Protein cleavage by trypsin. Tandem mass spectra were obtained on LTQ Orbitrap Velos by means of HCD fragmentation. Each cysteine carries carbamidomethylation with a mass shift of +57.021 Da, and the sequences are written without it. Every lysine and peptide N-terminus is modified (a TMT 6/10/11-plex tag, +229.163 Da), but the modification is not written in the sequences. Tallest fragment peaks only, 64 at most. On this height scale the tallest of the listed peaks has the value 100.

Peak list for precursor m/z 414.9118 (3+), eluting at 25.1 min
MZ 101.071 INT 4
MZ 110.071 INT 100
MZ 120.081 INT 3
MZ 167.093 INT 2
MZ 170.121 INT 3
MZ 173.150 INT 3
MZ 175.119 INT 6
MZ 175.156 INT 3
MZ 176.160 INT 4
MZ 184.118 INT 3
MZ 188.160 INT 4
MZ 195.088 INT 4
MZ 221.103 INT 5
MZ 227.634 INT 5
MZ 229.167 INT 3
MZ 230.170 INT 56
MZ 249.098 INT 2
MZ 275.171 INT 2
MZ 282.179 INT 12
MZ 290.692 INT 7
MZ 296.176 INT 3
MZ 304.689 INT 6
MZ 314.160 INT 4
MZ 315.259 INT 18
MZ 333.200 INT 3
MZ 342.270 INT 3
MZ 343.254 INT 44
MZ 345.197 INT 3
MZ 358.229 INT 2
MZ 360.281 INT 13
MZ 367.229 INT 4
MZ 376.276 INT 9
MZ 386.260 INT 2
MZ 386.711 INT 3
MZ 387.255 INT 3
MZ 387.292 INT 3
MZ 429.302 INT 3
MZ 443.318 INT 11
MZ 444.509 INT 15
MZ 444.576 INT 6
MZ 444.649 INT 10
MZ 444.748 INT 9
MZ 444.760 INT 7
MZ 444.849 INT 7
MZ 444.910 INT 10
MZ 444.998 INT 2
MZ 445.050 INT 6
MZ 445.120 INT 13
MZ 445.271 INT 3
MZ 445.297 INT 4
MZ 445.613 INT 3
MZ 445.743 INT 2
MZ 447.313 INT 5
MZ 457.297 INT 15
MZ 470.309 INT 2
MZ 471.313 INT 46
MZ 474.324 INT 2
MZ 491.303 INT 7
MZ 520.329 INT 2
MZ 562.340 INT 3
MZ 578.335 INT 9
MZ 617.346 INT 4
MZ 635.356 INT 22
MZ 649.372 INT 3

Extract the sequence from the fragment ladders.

The neutral mass of the precursor (m/z 414.9118, 3+) is 1241.714 Da.

From the C-terminus, the y series, with water plus one proton (19.018) as its origin:
y2 491.303: +472.285 = a mass that would fit D + K(+229.16)
y3 578.335: +87.032 = S
y4 635.356: +57.021 = G
From the end of the y ladder to the whole peptide (MH+): 607.36 = a gap that this step does not resolve

With a proton (1.007) as the starting point, the b ladder from the N-terminus reads:
b1 343.254: +342.247 = L/I with the terminal +229.16
b2 471.313: +128.059 = Q

The complement of y 635.356 lies 137.06 from b 471.313: H

That gives LQHGS{472.285}; these steps do not settle the rest. I and L are not distinguished.

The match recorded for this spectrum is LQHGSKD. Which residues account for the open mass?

- K(+229.16)D: calculated 472.285, observed 472.285
Its calculated mass is 1241.713 Da, and the precursor gives 1241.714.

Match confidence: highly likely, 95%
Fragment ions:
| m/z | ion |
|---|---|
| 491.303 | y2 +KD |
| 578.335 | y3 +S |
| 635.356 | y4 +G |
| 386.711 | y5^2+ +H |
| 343.254 | b1 +L |
| 471.313 | b2 +Q |
| 304.689 | b3^2+ +H |
| 333.200 | b4^2+ +G |
| 617.346 | y4-H2O |
| 296.176 | b3-NH3^2+ |
| 315.259 | a1 |
| 443.318 | a2 |
| 167.093 | internal HG-CO |
| 195.088 | internal HG |
| 445.297 | internal SK |
| 101.071 | immonium Q |
| 110.071 | immonium H |
| 230.170 | tag ion |